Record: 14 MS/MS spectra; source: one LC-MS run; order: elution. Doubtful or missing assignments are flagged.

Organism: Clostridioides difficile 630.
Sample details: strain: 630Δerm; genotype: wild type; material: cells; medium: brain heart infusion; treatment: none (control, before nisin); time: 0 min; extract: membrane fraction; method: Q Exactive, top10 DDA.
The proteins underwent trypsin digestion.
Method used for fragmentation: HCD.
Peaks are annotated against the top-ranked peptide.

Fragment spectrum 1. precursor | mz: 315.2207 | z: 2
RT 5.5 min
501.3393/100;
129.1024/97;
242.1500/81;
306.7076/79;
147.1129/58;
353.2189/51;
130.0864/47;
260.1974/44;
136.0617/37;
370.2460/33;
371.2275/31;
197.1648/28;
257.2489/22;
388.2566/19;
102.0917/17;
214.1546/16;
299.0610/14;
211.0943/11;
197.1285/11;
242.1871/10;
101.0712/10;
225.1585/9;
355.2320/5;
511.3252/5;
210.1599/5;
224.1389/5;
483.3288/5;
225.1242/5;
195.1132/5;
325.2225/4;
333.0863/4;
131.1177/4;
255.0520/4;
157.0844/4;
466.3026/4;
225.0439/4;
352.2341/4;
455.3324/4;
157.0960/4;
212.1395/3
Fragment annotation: -
Suggested sequence: none found

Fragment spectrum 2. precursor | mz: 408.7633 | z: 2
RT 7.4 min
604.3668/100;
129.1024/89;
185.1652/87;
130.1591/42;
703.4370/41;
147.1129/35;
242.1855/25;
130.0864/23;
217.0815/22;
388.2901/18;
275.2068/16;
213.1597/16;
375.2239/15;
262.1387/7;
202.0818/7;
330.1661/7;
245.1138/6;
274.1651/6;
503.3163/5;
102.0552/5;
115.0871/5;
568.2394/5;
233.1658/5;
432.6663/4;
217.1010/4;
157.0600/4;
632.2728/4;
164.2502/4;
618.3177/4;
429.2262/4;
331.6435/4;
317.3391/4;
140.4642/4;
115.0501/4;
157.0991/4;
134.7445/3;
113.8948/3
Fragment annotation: 147.1129 (y1 +K) | 275.2068 (y2 +K) | 388.2901 (y3 +L) | 604.3668 (y5 +SE) | 703.4370 (y6 +V) | 213.1597 (b2 +IV) | 429.2262 (b4 +SE) | 129.1024 (y1-H2O) | 130.0864 (y1-NH3) | 185.1652 (a2) | 217.0815 (int. SE) | 242.1855 (int. LK) | 330.1661 (int. SEL) | 102.0552 (imm(E))
Suggested sequence: IVSELKK
P(correct): 80%

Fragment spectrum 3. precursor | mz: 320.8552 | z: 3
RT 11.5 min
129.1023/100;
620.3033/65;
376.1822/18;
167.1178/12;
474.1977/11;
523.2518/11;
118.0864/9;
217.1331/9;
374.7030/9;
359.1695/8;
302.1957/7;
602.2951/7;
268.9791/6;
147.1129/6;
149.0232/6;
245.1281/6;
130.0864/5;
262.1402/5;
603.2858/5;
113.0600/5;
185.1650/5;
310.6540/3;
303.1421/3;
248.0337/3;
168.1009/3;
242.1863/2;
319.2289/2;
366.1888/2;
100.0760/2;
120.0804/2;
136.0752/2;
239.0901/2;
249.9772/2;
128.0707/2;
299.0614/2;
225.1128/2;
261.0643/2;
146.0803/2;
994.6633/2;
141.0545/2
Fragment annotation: 147.1129 (y1 +K) | 262.1402 (y2 +D) | 376.1822 (y3 +N) | 523.2518 (y4 +F) | 620.3033 (y5 +P) | 310.6540 (y5(2+)) | 374.7030 (y6(2+) +K) | 129.1023 (y1-H2O) | 130.0864 (y1-NH3) | 602.2951 (y5-H2O) | 366.1888 (y6-NH3(2+)) | 185.1650 (a2) | 217.1331 (int. PF-CO) | 242.1863 (int. IK) | 245.1281 (int. PF) | 359.1695 (int. PFN) | 474.1977 (int. PFND) | 120.0804 (imm(F))
Suggested sequence: VIKPFNDK
P(correct): 99%
Mods: none; Molecular formula: C45H73N11O12; Error: -0.3 ppm; Bonds covered: 6 of 7

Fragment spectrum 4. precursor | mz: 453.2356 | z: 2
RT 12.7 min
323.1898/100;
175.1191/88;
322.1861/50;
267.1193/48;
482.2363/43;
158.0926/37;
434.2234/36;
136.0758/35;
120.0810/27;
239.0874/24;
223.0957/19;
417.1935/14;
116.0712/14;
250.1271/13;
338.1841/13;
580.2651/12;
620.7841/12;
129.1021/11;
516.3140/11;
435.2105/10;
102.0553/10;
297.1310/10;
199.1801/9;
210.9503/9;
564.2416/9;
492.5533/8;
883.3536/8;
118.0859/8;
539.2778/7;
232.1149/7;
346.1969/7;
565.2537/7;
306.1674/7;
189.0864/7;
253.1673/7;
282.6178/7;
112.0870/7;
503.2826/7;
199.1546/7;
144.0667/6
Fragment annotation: -
Suggested sequence: no reliable match

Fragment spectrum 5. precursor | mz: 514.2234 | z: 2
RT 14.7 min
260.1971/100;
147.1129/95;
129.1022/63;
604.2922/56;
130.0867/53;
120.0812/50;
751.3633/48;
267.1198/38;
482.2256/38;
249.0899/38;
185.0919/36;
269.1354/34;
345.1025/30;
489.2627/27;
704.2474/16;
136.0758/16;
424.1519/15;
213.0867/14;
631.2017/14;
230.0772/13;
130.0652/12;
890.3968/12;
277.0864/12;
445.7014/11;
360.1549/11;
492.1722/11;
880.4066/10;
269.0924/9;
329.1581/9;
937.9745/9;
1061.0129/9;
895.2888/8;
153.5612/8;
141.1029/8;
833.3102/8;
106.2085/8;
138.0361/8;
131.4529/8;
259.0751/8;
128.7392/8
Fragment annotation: -
Suggested sequence: unknown

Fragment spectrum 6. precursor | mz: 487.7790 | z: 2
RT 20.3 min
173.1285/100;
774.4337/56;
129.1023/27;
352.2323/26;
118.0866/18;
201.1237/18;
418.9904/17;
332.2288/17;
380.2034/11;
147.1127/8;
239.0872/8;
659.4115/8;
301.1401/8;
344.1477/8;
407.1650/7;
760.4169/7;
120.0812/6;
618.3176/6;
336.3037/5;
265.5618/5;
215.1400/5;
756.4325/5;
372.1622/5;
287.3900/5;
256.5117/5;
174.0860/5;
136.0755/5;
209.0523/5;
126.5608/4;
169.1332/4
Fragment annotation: 147.1127 (y1 +K) | 332.2288 (y3 +GK) | 659.4115 (y6 +DLV) | 774.4337 (y7 +D) | 201.1237 (b2 +SI) | 129.1023 (y1-H2O) | 756.4325 (y7-H2O) | 173.1285 (a2) | 344.1477 (int. IDD)
Suggested sequence: SIDDLVGKK
P(correct): 75%

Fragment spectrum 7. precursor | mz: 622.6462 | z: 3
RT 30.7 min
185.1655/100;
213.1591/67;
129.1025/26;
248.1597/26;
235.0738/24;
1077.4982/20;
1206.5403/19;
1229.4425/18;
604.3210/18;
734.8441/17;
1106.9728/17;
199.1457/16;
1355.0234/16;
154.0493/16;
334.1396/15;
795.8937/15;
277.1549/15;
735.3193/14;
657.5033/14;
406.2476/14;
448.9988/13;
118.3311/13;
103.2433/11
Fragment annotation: -
Suggested sequence: no reliable match

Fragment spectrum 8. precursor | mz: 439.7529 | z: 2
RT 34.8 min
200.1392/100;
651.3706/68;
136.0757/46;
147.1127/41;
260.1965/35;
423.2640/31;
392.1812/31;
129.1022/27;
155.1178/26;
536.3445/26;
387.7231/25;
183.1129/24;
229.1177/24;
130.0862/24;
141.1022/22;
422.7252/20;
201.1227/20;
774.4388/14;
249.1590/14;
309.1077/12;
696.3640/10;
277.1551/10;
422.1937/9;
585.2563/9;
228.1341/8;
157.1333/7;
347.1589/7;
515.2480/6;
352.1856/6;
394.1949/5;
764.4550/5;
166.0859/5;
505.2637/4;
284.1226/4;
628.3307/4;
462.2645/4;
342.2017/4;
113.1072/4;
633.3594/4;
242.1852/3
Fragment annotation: 147.1127 (y1 +K) | 260.1965 (y2 +L) | 423.2640 (y3 +Y) | 536.3445 (y4 +I) | 651.3706 (y5 +D) | 764.4550 (y6 +I) | 228.1341 (b2 +NI) | 129.1022 (y1-H2O) | 130.0862 (y1-NH3) | 242.1852 (y2-H2O) | 633.3594 (y5-H2O) | 200.1392 (a2) | 201.1227 (int. ID-CO) | 229.1177 (int. ID) | 249.1590 (int. IY-CO) | 277.1551 (int. IY) | 342.2017 (int. IDI) | 392.1812 (int. DIY) | 505.2637 (int. IDIY) | 136.0757 (imm(Y))
Suggested sequence: NIDIYLK
P(correct): 98%
Mods: none; Molecular formula: C41H67N9O12; Error: +0.4 ppm; Bonds covered: 6 of 6

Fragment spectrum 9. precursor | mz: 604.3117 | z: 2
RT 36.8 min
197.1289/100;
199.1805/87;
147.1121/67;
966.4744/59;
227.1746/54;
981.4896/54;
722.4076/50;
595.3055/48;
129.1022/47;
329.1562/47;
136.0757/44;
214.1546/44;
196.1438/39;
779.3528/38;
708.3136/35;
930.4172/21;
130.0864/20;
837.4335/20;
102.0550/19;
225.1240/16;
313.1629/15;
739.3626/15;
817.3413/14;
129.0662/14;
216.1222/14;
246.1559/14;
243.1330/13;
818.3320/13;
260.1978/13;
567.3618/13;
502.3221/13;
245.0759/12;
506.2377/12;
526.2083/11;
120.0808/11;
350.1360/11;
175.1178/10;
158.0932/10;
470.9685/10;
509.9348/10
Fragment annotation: 147.1121 (y1 +K) | 260.1978 (y2 +I) | 502.3221 (y4 +EL) | 722.4076 (y6 +GY) | 837.4335 (y7 +D) | 966.4744 (y8 +E) | 129.1022 (y1-H2O) | 130.0864 (y1-NH3) | 225.1240 (b2-NH3) | 526.2083 (b5-NH3) | 817.3413 (b7-H2O) | 930.4172 (b8-H2O) | 214.1546 (a2) | 595.3055 (p-H2O(2+)) | 350.1360 (int. GYE) | 102.0550 (imm(E)) | 136.0757 (imm(Y))
Suggested sequence: QLEDGYELIK
P(correct): 95%
Mods: none; Molecular formula: C54H86N12O19; Error: -3.6 ppm; Bonds covered: 6 of 9

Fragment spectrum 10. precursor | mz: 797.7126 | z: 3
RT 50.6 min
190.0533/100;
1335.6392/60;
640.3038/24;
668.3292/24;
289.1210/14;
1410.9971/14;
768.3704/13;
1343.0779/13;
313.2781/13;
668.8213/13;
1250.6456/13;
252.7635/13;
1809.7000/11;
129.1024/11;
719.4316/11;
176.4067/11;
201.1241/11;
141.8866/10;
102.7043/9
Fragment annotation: 1335.6392 (y13) | 668.3292 (y13(2+)) | 190.0533 (b1 +[Acetyl]-M[Oxidation]) | 289.1210 (b2 +V) | 129.1024 (y1-H2O) | 201.1241 (int. SL) | 640.3038 (int. PNTNNV)
Suggested sequence: [Acetyl]-M[Oxidation]VPNTNNVQPGGNNSSLSFLDK
P(correct): 60%

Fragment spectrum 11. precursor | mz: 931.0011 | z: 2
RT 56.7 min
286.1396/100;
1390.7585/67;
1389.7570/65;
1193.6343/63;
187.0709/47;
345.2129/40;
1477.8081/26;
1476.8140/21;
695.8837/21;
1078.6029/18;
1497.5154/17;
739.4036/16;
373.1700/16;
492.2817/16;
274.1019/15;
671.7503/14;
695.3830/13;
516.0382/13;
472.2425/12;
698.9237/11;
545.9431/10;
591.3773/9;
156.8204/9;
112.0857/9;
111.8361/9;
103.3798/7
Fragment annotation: 345.2129 (y3 +PTK) | 492.2817 (y4 +F) | 1078.6029 (y10) | 1193.6343 (y11 +D) | 1389.7570 (y13 +PV) | 695.3830 (y13(2+)) | 187.0709 (b2 +GE) | 286.1396 (b3 +V) | 472.2425 (b5 +VS) | 274.1019 (int. DGT) | 373.1700 (int. VDGT) | 695.8837 (y13(2+) 13C) | 1390.7585 (y13 13C)
Suggested sequence: GEVVSPVDGTITTIFPTK
P(correct): 90%
Mods: none; Molecular formula: C84H137N19O28; Error: -0.2 ppm; Bonds covered: 7 of 17

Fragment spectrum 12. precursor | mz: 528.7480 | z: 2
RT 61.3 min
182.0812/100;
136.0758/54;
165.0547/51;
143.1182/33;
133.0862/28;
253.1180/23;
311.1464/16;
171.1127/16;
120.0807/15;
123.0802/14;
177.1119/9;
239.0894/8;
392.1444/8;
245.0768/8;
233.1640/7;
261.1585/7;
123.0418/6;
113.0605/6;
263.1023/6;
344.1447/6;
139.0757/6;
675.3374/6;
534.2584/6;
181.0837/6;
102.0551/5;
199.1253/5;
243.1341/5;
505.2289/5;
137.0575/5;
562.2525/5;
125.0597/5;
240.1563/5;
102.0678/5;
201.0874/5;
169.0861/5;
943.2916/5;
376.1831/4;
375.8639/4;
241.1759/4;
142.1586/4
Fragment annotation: 182.0812 (y1 +Y) | 253.1180 (y2 +A) | 171.1127 (b2 +AV) | 562.2525 (b5 +EDF) | 675.3374 (b6 +L) | 143.1182 (a2) | 534.2584 (a5) | 201.0874 (int. EA) | 233.1640 (int. FL-CO) | 243.1341 (int. LE) | 245.0768 (int. ED) | 261.1585 (int. FL) | 263.1023 (int. DF) | 344.1447 (int. VED) | 392.1444 (int. EDF) | 505.2289 (int. EDFL) | 102.0551 (imm(E)) | 120.0807 (imm(F)) | 136.0758 (imm(Y))
Suggested sequence: AVEDFLEAY
P(correct): 85%
Mods: none; Molecular formula: C49H69N9O17; Error: +0.3 ppm; Bonds covered: 5 of 8

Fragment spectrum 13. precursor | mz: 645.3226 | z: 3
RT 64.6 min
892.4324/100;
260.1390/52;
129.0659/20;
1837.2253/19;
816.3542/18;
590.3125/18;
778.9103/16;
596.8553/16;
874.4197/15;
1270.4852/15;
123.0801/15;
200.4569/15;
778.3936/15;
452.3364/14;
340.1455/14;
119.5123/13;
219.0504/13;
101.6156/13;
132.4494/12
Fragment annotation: 590.3125 (y6) | 778.3936 (y8 +TS) | 892.4324 (y9 +N) | 816.3542 (b7) | 874.4197 (y9-H2O) | 260.1390 (a2)
Suggested sequence: TWDEVANIINTSSGGELK
P(correct): 60%

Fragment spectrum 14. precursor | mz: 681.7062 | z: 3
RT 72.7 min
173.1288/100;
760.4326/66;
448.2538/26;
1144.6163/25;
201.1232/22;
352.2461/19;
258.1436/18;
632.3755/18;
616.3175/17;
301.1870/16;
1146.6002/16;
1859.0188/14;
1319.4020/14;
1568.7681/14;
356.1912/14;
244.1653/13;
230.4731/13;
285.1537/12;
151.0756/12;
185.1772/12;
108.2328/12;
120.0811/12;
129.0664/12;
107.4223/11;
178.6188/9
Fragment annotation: 244.1653 (y2 +PK) | 301.1870 (y3 +G) | 448.2538 (y4 +F) | 632.3755 (y6 +AI) | 760.4326 (y7 +Q) | 1144.6163 (y11) | 201.1232 (b2 +SL) | 258.1436 (b3 +G) | 173.1288 (a2) | 129.0664 (int. GA) | 285.1537 (int. IGN) | 120.0811 (imm(F))
Suggested sequence: SLGAAGVMVIGNNVQAIFGPK
P(correct): 90%
Mods: none; Molecular formula: C91H151N25O26S; Error: -0.7 ppm; Bonds covered: 8 of 20